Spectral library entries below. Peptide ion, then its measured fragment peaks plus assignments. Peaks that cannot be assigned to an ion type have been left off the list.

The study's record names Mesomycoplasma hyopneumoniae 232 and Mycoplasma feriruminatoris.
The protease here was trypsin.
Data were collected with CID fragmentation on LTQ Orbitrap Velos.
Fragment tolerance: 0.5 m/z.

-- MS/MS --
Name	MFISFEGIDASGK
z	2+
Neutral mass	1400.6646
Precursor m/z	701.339
1271.78:3 y12+i;
1270.69:5 y12;
1124.63:28 y11+i;
1123.60:56 y11;
1040.55:4 b9;
1011.48:45 y10+i;
1010.48:100 y10;
992.48:5 y10-H2O;
925.48:7 b8;
924.41:16 y9+i;
923.46:46 y9;
907.43:6 b8-H2O;
812.43:5 b7;
794.47:9 b7-H2O;
777.42:18 y8+i;
776.37:56 y8;
756.39:3 b6+i;
755.46:14 b6;
737.42:5 b6-H2O;
648.36:18 y7+i;
647.34:69 y7;
627.49:3 b5+i;
626.46:9 b5;
609.41:5 b5-H2O+i;
608.35:10 b5-H2O;
591.24:4 y6+i;
590.20:12 y6;
562.49:15 y11^2;
479.27:7 b4;
478.27:4 y5+i;
477.22:26 y5;
461.26:6 b4-H2O;
459.29:3 y5-H2O;
392.28:13 b3;
362.16:6 y4;
291.10:6 y3;
279.09:32 b2;
251.07:27 a2
Est. probability: 0.99

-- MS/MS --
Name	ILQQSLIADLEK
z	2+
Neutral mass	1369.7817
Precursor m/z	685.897
1145.72:9 y10+i;
1144.67:20 y10;
1127.71:9 y10-NH3;
1017.60:12 y9+i;
1016.63:37 y9;
999.61:7 y9-NH3;
889.58:13 y8+i;
888.56:46 y8;
867.60:7 b8;
802.57:11 y7+i;
801.53:24 y7;
796.55:11 b7;
688.44:13 y6;
629.35:11 y11^2;
576.36:14 y5+i;
575.32:62 y5;
572.96:27 y10^2;
570.40:9 b5;
564.00:100 y10-H2O^2;
553.36:14 b5-NH3;
552.43:5 b5-H2O;
505.29:5 y4+i;
504.31:25 y4;
483.32:6 b4;
389.29:10 y3;
355.25:10 b3
Est. probability: 0.99